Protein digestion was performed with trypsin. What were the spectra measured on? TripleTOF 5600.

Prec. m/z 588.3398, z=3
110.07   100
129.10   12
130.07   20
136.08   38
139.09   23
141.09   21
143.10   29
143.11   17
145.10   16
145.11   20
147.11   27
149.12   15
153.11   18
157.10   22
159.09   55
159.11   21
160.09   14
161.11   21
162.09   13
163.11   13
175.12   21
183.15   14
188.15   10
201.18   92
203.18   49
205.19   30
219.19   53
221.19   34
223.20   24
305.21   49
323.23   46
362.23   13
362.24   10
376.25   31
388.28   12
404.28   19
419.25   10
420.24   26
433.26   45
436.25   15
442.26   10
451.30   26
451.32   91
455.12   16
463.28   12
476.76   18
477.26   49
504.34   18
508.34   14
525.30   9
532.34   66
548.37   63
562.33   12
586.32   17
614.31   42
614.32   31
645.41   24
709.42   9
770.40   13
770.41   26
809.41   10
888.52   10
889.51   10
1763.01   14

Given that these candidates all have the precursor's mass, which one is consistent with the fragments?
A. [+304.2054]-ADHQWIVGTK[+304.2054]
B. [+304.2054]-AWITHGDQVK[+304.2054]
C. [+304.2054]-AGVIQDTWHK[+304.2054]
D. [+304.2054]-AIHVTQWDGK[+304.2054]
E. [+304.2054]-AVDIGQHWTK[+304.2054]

[+304.2054]-AGVIQDTWHK[+304.2054] (C).

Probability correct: 0.98
Ion assignments: 110.07 [imm H], 451.32 [y(1)], 532.34 [b(3)], 159.09 [imm W], 305.21 [tag ion], 433.26 [b(2)], 376.25 [b(1)], 645.41 [b(4)], 504.34 [a(3)], 888.52 [b(6)]